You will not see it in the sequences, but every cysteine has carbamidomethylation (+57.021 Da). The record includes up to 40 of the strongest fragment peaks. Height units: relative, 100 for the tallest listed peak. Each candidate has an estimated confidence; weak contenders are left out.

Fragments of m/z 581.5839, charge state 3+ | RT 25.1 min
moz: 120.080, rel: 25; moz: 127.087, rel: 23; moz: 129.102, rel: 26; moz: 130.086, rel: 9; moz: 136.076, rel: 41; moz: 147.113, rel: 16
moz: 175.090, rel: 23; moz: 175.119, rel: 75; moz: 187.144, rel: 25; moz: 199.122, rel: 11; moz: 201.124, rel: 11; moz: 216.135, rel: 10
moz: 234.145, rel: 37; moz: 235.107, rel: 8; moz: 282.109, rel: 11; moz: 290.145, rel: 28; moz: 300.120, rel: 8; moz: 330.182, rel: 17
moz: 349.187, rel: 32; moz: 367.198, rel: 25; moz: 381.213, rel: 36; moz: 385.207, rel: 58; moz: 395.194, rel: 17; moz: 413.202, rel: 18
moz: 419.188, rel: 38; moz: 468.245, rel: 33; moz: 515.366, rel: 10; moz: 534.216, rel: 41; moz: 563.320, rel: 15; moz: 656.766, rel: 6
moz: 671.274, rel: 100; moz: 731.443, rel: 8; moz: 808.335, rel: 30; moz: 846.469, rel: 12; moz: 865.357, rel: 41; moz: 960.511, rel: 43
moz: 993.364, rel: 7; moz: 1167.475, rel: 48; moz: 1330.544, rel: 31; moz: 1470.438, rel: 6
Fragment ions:
m/z 175.119: y1
m/z 290.145: y2
m/z 419.188: y3
m/z 534.216: y4
m/z 671.274: y5
m/z 808.335: y6
m/z 865.357: y7
m/z 1167.475: y11
m/z 1330.544: y12
m/z 300.120: b3
m/z 413.202: b4
m/z 656.766: y12-H2O++
m/z 282.109: b3-H2O
m/z 395.194: b4-H2O
m/z 385.207: a4
m/z 136.076: immonium Y
Candidates, best first:
1. [Gln->pyro-Glu]-QSTIYGSGTGHHDEDR	firm
Elemental formula: C71H103N23O29 | Monoisotopic mass: 1741.7292 Da | Error: +0.4 ppm | Intensity explained: 56% | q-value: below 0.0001 | Protein match: Laminin subunit alpha-1 (A0A5K4FDV5) | Location: 2788-2803 | Observed mass: 1741.730 Da | Stretches of unproven order: Q1-T3, G6-T9

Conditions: Organism(s): Schistosoma mansoni. Cleavage enzyme: trypsin.